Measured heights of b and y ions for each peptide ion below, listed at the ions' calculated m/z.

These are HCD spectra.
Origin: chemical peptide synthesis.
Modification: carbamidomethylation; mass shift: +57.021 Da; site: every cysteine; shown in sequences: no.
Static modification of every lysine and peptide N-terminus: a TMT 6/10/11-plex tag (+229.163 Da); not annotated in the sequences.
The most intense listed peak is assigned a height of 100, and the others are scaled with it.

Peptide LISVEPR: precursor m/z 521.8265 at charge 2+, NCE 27
175.119 4 y1
272.172 100 y2
343.254 6 b1
456.338 4 b2
543.370 3 b3
587.315 2 y5
642.439 4 b4
700.399 4 y6
771.481 56 b5

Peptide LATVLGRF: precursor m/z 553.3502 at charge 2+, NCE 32
166.086 14 y1
322.187 3 y2
343.254 42 b1
379.209 5 y3
414.291 23 b2
470.811 100 b7(2+)
492.293 8 y4
515.339 34 b3
591.361 9 y5
614.407 85 b4
692.409 28 y6
727.492 50 b5
763.446 76 y7
784.513 25 b6

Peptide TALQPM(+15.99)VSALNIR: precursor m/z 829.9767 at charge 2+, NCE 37
175.119 28 y1
288.203 6 y2
331.218 39 b1
402.255 71 b2
515.339 75 b3
586.367 10 y5
643.398 100 b4
673.399 11 y6
740.450 2 b5
772.468 10 y7
887.486 3 b6
986.554 1 b7
1016.556 6 y9
1144.623 3 b9
1257.707 1 b10
1328.735 1 y12

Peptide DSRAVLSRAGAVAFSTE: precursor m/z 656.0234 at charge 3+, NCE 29
148.060 65 y1
249.108 87 y2
294.669 17 b3(2+)
330.187 5 b4(2+)
336.140 14 y3
345.197 100 b1
379.722 5 b5(2+)
436.264 4 b6(2+)
479.780 2 b7(2+)
483.209 4 y4
557.830 7 b8(2+)
593.349 3 b9(2+)
657.378 10 b11(2+)
706.912 20 b12(2+)
742.431 63 b13(2+)
811.436 78 y16(2+)
815.965 53 b14(2+)
859.481 37 b15(2+)
910.005 10 b16(2+)
1378.733 2 y14

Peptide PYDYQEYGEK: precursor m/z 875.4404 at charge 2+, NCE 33
327.223 3 b1
376.276 51 y1
490.286 17 b2
505.318 9 y2
562.340 30 y3
605.313 100 b3
725.403 26 y4
768.377 11 b4
854.446 14 y5
896.435 13 b5
982.504 8 y6
1025.478 15 b6
1145.568 25 y7
1188.541 6 b7
1245.562 3 b8
1260.595 6 y8
1374.605 5 b9
1423.658 2 y9

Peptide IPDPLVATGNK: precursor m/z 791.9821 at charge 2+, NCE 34
343.254 100 b1
376.276 8 y1
440.307 1 b2
490.319 4 y2
514.819 5 y8(2+)
547.340 12 y3
555.334 56 b3
620.859 4 y10(2+)
648.388 12 y4
719.425 17 y5
765.471 2 b5
818.493 7 y6
864.539 2 b6
935.576 1 b7
1028.630 29 y8
1143.657 1 y9
1240.710 20 y10